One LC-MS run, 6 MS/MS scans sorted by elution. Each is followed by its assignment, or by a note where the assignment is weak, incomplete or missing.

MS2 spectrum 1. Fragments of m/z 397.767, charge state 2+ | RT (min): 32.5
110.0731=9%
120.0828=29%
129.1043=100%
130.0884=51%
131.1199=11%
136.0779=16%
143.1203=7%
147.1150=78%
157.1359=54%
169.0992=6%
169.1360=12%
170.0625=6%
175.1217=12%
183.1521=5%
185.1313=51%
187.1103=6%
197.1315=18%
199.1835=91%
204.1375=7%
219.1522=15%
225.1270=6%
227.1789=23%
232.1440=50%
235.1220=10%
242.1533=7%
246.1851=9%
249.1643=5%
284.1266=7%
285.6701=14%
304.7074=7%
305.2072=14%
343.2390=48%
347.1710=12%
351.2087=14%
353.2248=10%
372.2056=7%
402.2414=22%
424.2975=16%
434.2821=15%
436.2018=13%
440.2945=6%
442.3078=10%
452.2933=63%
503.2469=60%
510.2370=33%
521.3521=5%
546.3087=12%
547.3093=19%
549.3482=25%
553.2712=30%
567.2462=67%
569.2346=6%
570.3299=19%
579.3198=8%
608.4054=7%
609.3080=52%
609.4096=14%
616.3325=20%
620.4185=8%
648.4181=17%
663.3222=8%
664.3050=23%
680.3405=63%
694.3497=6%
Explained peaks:
mz,ion
129.1043,y1-H2O
130.0884,y1-NH3
147.1150,y1
197.1315,a2
225.1270,b2
246.1851,y2
343.2390,y3
353.2248,b3
424.2975,y4-H2O
434.2821,b4-H2O
442.3078,y4
452.2933,b4
521.3521,a5
549.3482,b5
620.4185,a6
648.4181,b6
Top candidate: [Glu->pyro-Glu]-ELKVPVK
Confidence: toss-up
Observed mass: 793.519 Da

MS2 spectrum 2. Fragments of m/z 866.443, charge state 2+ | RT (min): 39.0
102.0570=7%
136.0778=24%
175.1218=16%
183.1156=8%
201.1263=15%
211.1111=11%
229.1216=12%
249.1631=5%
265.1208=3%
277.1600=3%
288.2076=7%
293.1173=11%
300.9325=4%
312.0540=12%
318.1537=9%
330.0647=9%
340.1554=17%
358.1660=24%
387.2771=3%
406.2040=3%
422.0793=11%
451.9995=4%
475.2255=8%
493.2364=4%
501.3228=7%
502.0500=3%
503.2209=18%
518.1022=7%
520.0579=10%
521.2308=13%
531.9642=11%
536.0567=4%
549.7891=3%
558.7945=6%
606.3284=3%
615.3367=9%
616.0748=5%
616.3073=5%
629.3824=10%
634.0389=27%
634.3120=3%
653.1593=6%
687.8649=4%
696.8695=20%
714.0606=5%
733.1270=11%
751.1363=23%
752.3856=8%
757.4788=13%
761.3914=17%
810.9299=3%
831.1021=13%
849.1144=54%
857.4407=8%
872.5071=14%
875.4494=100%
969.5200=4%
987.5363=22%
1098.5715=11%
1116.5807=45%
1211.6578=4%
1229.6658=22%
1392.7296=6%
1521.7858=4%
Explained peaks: none made
Top candidate: no confident match
Observed mass: 1730.871 Da

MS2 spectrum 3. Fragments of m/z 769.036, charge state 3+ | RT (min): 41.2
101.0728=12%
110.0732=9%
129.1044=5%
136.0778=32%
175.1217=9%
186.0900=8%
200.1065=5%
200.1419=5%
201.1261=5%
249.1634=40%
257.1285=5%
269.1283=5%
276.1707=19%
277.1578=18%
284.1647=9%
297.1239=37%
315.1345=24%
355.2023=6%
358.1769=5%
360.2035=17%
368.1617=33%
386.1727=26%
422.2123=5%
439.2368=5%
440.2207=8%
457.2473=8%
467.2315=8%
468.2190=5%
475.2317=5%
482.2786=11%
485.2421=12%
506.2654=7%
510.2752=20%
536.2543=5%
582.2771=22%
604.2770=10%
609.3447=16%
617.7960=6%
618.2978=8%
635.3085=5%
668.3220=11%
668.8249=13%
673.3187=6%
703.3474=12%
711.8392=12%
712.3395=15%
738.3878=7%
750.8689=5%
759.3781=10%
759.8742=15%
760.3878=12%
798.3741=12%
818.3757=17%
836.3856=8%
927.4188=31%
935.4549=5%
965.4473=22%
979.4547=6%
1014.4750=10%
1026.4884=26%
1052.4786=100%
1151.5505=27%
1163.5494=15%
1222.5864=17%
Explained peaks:
mz,ion
101.0728,immonium Q
110.0732,immonium H
129.1044,y1-H2O
136.0778,immonium Y
249.1634,a2
277.1578,b2
422.2123,y3
468.2190,y7 2+
536.2543,y4
582.2771,y9 2+
673.3187,y5
836.3856,y6
935.4549,y7
1014.4750,y18 2+
1163.5494,y9
Top candidate: YLAGASAQYESEVVYHNM[Oxidation]QK picked at isotope +1
Confidence: very likely
Species: Brochothrix thermosphacta
Observed mass: 2304.086 Da (M+1 peak)
Stretches of unproven order: Y1-L2, A3-S11, E12-V13, M18-K20

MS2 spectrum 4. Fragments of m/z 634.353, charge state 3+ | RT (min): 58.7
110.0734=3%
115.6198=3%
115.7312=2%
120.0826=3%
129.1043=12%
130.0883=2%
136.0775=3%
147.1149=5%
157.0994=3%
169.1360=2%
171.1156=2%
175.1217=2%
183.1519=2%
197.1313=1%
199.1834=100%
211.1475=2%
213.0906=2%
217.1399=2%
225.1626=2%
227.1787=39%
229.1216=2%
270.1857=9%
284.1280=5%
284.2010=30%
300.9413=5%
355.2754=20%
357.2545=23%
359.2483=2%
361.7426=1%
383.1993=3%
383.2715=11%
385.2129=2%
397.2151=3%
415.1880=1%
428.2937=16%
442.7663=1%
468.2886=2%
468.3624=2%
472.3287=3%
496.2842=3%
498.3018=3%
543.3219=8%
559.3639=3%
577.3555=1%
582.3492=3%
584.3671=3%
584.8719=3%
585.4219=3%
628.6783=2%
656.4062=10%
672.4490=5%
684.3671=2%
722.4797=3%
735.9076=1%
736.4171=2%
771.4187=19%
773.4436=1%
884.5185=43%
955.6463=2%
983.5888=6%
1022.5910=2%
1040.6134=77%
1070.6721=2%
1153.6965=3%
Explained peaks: none made
Top candidate: unknown
Observed mass: 1900.037 Da

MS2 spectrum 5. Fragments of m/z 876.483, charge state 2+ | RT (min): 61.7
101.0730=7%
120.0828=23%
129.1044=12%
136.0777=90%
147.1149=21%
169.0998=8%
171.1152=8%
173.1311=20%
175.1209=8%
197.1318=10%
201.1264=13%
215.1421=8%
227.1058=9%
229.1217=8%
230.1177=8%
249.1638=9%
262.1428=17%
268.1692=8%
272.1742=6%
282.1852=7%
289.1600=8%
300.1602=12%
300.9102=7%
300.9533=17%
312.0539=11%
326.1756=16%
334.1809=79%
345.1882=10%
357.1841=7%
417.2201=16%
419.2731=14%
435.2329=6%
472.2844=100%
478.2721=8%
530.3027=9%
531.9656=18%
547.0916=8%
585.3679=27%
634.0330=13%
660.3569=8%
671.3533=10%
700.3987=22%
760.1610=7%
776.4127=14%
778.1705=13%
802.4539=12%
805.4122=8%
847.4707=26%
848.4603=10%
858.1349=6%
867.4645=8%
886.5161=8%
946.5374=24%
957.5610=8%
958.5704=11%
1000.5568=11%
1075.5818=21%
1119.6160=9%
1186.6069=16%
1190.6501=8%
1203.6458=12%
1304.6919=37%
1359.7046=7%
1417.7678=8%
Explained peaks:
mz,ion
101.0730,immonium Q
120.0828,immonium F
129.1044,y1-H2O
136.0777,immonium Y
147.1149,y1
171.1152,b2
197.1318,internal LT-H2O
201.1264,internal EV-CO
215.1421,internal LT
229.1217,internal EV
230.1177,internal TQ
262.1428,y2
326.1756,internal DLP
334.1809,b3
357.1841,internal QEV
435.2329,internal GYLT
472.2844,y4
530.3027,b5-H2O
585.3679,y5
700.3987,y6
805.4122,b7
847.4707,y7
867.4645,prec-NH3 2+
946.5374,y8
1075.5818,y9
1186.6069,y10-NH3
1203.6458,y10
1304.6919,y11
1359.7046,b12-NH3
1417.7678,y12
Top candidate: IGYLTQEVFDLPLDK picked at isotope +1
Confidence: near certain
Observed mass: 1750.951 Da (M+1 peak)
Stretches of unproven order: I1-G2, P12-L13

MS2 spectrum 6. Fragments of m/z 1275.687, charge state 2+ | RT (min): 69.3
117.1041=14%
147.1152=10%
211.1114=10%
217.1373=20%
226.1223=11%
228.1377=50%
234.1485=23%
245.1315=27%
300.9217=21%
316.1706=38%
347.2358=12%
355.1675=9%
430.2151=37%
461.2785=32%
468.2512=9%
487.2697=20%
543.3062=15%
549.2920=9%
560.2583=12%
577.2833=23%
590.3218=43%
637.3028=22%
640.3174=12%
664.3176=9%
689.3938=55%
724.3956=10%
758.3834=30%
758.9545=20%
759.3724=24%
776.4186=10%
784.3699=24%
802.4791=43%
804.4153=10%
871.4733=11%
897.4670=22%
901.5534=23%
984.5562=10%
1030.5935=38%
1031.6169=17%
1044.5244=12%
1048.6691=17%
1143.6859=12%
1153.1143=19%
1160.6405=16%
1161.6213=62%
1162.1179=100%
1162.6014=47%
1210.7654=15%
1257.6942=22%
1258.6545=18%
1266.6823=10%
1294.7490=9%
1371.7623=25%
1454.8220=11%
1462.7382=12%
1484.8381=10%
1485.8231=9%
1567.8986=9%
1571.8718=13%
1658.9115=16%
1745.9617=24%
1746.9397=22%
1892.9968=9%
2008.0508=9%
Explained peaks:
mz,ion
147.1152,y1
211.1114,b2-NH3
228.1377,b2
234.1485,y2
316.1706,internal PFA
347.2358,y3
430.2151,internal PFAN
461.2785,y4
543.3062,b5
577.2833,internal PFANF
590.3218,y5
640.3174,b6-NH3
664.3176,internal PFANFS
689.3938,y6
776.4186,a7
802.4791,y7
804.4153,b7
901.5534,y8
1030.5935,y9
1143.6859,y10
1153.1143,y21-NH3 2+
1161.6213,y21 2+
1162.1179,y21 2+ iso1
1266.6823,prec-NH3 2+
1371.7623,y12
1484.8381,y13
1571.8718,y14
1658.9115,y15
1745.9617,y16
Top candidate: VQPFANFSSSLNNIEVIVENISK picked at isotope +1
Confidence: near certain
Observed mass: 2549.359 Da (M+1 peak)
Stretches of unproven order: V1-Q2, P3-A5, N6-F7

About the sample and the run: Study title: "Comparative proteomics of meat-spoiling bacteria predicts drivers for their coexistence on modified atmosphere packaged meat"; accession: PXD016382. Recorded for this sample: material: bacterial cells; medium: meat simulation medium; time: exponential growth phase. Proteins were cut into peptides with trypsin. MS instrument: Q Exactive HF-X | fragmentation: HCD.